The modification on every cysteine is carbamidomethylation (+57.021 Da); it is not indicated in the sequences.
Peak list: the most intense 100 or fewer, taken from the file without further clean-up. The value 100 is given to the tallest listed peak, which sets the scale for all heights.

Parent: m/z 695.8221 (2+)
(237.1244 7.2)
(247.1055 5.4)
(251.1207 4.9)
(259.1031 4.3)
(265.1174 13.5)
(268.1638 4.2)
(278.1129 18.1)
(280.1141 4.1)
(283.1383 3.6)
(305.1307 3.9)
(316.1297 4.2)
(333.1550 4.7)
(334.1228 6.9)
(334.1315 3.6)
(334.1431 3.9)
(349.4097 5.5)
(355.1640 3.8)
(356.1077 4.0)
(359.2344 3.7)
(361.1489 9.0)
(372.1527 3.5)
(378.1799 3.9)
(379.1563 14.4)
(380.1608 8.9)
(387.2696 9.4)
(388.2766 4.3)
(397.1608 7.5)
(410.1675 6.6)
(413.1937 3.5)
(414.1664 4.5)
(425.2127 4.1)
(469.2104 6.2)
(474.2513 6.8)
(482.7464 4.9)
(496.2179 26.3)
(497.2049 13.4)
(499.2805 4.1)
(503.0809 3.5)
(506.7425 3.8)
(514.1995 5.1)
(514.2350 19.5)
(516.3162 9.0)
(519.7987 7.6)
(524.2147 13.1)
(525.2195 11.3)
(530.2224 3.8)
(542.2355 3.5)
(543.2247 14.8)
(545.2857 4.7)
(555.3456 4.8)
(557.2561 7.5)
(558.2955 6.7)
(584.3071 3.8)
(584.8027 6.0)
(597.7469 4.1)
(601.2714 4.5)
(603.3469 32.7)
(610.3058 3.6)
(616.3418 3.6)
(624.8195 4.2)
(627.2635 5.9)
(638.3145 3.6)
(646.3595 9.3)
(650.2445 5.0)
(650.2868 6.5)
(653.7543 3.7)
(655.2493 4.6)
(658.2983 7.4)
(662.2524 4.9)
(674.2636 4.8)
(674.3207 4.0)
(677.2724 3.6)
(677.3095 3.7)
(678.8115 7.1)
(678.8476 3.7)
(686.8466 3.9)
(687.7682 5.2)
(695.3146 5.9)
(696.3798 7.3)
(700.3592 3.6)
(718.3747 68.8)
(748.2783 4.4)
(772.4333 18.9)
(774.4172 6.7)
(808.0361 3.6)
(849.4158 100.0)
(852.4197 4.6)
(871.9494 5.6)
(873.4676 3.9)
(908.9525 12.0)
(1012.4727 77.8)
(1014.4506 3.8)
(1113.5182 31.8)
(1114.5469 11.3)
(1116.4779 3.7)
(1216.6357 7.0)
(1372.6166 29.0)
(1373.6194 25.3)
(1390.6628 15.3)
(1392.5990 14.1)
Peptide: GGYTYMDSELVR - near certain
Formula: C60H91N15O21S
Calculated mass: 1389.6235 Da
Cleavages seen: 7 of 11
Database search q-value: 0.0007
From protein: TonB-dependent receptor (CCNA_00028, A0A0H3C5S7)
Protein positions: 643-654
Termini: one end was not made by the enzyme
Interpreted peaks:
237.1244  internal-YT-28
247.1055  internal-YT-18
265.1174  internal-YT
278.1129  b3
361.1489  b4-18
379.1563  b4
387.2696  y3
388.2766  y3 isotope
425.2127  y7^2+
499.2805  y4-17
506.7425  y8^2+
516.3162  y4
524.2147  b5-18
557.2561  y9^2+
603.3469  y5
655.2493  b6-18
658.2983  y11-18^2+
700.3592  y6-18
718.3747  y6
849.4158  y7
1012.4727  y8
1113.5182  y9

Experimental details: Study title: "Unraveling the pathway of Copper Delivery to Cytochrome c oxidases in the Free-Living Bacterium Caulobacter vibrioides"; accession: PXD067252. The sample was prepared from Caulobacter vibrioides NA1000. Conditions of this sample: strain: NA1000; material: whole cells. enzyme=trypsin. Acquisition instrument: timsTOF Pro.